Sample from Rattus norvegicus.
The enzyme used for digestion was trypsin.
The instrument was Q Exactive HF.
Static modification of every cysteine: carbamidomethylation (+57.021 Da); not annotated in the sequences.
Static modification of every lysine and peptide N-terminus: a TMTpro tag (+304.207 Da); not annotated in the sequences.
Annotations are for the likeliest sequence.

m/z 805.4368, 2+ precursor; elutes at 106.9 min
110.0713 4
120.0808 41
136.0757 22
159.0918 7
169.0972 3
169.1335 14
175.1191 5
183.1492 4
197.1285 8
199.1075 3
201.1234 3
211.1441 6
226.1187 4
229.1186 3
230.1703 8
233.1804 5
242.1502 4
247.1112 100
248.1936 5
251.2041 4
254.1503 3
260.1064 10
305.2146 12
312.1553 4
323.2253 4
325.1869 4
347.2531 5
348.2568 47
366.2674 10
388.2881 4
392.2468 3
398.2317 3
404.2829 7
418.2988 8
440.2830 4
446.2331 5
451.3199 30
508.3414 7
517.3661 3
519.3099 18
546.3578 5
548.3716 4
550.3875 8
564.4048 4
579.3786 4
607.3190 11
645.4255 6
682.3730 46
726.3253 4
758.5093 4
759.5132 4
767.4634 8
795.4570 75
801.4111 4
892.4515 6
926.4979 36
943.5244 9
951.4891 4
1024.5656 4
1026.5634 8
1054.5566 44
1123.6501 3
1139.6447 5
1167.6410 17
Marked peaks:
- imm(Y), 136.0757
- int(PV-CO), 169.1335
- int(LP-CO), 183.1492
- int(PV), 197.1285
- int(LP), 211.1441
- int(QL), 242.1502
- y(2), 247.1112
- int(MQ), 260.1064
- cleaved tag, 305.2146
- b(1), 404.2829
- b(2), 519.3099
- b(3), 682.3730
- a(4), 767.4634
- b(4), 795.4570
- b(5), 926.4979
- a(6), 1026.5634
- b(6), 1054.5566
- a(7), 1139.6447
- b(7), 1167.6410
Shortlist:
1. VDYIMQLPVPM	near certain, 99%
Calculated mass: 1608.8580 Da; Explained intensity: 58%; Bond coverage: 8 of 10; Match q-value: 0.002; Protein: Ubiquitin carboxyl-terminal hydrolase (Usp5, A6ILL7); Residues: 483-493; Cleavage: one end was not made by the enzyme; Stretches of unproven order: P8-V9, P10-M11